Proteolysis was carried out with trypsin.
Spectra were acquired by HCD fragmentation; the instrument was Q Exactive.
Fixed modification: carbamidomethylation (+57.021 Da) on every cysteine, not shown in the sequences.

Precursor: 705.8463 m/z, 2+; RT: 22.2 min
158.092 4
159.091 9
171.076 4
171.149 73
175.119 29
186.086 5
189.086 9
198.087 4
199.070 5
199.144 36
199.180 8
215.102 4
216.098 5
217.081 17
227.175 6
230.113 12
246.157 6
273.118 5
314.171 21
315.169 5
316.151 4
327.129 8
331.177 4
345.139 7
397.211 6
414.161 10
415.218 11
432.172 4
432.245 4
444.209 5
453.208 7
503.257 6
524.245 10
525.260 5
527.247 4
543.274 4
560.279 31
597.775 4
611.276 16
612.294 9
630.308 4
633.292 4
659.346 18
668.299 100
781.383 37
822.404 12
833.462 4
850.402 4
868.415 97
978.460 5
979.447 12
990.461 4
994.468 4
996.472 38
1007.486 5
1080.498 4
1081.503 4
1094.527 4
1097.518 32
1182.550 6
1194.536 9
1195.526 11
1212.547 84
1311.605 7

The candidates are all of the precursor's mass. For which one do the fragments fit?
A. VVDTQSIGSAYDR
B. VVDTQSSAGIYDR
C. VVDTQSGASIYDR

A = VVDTQSIGSAYDR. Per candidate, the matched b and y ions number 16 for A, 13 for B and 13 for C.

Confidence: 99%
Identified fragments: 175.119 (y1 +R), 453.208 (y3 +YD), 524.245 (y4 +A), 611.276 (y5 +S), 668.299 (y6 +G), 781.383 (y7 +I), 868.415 (y8 +S), 996.472 (y9 +Q), 1097.518 (y10 +T), 1212.547 (y11 +D), 1311.605 (y12 +V), 199.144 (b2 +VV), 314.171 (b3 +D), 415.218 (b4 +T), 543.274 (b5 +Q), 630.308 (b6 +S), 158.092 (y1-NH3), 273.118 (y2-NH3), 850.402 (y8-H2O), 978.460 (y9-H2O), 979.447 (y9-NH3), 1080.498 (y10-NH3), 1194.536 (y11-H2O), 1195.526 (y11-NH3), 597.775 (y11-H2O(2+)), 397.211 (b4-H2O), 525.260 (b5-H2O), 612.294 (b6-H2O), 171.149 (a2), 189.086 (int. DT-CO), 198.087 (int. QS-H2O), 199.070 (int. DT-H2O), 215.102 (int. VD), 216.098 (int. QS), 217.081 (int. DT), 230.113 (int. TQ), 316.151 (int. VDT), 327.129 (int. DTQ-H2O), 345.139 (int. DTQ), 432.172 (int. DTQS), 444.209 (int. VDTQ), 1081.503 (y10-NH3+i)